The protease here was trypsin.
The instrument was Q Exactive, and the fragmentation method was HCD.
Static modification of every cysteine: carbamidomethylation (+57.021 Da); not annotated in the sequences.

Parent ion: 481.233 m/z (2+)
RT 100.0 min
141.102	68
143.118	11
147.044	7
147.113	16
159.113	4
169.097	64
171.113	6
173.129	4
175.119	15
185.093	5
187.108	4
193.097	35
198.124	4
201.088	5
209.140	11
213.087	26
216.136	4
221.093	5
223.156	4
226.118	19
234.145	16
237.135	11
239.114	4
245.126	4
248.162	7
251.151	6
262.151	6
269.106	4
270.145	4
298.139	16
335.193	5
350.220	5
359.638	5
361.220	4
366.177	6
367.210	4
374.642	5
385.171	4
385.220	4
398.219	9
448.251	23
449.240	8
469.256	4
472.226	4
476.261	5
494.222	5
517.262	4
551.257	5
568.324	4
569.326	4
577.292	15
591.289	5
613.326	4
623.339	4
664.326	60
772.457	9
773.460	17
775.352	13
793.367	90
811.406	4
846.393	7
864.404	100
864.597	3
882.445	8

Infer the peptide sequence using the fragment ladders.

A neutral mass of 960.451 Da follows from the precursor at m/z 481.233 with charge 2+.

Start at 19.018 (water plus a proton) and follow the y series from the C-terminus:
y1 175.119: +156.101 = R
y2 262.151: +87.032 = S
y3 361.220: +99.069 = V
y4 448.251: +87.031 = S
y5 577.292: +129.041 = E
y6 664.326: +87.034 = S
y7 793.367: +129.041 = E
y8 864.404: +71.037 = A
From the final y ion to the whole peptide (MH+): 97.05 = P

Take a proton (1.007) as the start and read the b series from the N-terminus:
b2 169.097: +168.090 = a gap that fits A + P (order open)
b3 298.139: +129.042 = E
b4 385.171: +87.032 = S

The matched peptide reads PAESESVSR and has a calculated mass of 960.451 Da.

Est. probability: 99%
Fragment annotation: a2 at 141.102; int(SV-CO) at 159.113; b2 at 169.097; y1 at 175.119; int(SV) at 187.108; int(AE) at 201.088; y2-NH3 at 245.126; y2 at 262.151; a3 at 270.145; b3 at 298.139; y3 at 361.220; b4 at 385.171; y4 at 448.251; prec-H2O^2+ at 472.226; y5 at 577.292; y6 at 664.326; y7-H2O at 775.352; y7 at 793.367; y8-H2O at 846.393; y8 at 864.404